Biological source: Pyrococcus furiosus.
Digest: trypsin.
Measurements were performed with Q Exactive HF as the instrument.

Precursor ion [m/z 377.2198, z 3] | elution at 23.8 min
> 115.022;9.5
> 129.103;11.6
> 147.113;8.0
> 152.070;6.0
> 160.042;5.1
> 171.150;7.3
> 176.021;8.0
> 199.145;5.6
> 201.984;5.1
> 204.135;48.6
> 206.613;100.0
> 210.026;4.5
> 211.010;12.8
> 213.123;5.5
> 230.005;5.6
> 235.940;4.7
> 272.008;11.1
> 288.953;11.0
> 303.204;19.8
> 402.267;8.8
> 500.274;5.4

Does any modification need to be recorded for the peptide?
No.

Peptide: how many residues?
Length: 10 residues.

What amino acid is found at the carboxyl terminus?
K (lysine).

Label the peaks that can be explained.
y1 (147.113), y2 (204.135), y3 (303.204), b4 (500.274), y1-H2O (129.103)

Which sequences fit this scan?
KEEIEVVVGK
Certainty: 0.99
Competing matches: none

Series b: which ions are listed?
b4.